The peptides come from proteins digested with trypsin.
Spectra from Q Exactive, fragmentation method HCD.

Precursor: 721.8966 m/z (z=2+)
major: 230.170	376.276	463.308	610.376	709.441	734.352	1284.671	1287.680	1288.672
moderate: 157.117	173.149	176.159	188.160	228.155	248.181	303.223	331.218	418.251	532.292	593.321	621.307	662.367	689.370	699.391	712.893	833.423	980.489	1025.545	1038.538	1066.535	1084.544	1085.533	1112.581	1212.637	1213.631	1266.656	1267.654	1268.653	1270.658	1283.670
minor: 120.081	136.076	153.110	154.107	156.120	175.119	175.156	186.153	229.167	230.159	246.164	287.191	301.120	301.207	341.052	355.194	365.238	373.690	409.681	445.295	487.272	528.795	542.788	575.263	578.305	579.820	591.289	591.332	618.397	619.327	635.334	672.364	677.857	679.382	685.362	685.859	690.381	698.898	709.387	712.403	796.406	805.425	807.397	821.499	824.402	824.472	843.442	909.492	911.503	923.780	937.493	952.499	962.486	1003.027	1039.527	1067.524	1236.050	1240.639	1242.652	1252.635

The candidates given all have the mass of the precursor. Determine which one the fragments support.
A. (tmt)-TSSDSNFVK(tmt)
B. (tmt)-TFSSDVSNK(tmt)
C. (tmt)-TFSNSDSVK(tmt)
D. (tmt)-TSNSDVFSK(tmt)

Candidate D: (tmt)-TSNSDVFSK(tmt). Matched b and y ion counts: 6 for A, 4 for B, 4 for C and 16 for D.

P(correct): 99%
Marked peaks:
y1 +K(tmt): 376.276
y2 +S: 463.308
y3 +F: 610.376
y4 +V: 709.441
y5 +D: 824.472
y6 +S: 911.503
y7 +N: 1025.545
y8 +S: 1112.581
b1 +(tmt)-T: 331.218
b2 +S: 418.251
b3 +N: 532.292
b4 +S: 619.327
b5 +D: 734.352
b6 +V: 833.423
b7 +F: 980.489
b8 +S: 1067.524
y2-H2O: 445.295
b7-H2O: 962.486
a1: 303.223
a4: 591.332
a6: 805.425
a7: 952.499
a8: 1039.527
parent-H2O²⁺: 712.893
imm F: 120.081
intact tag: 230.170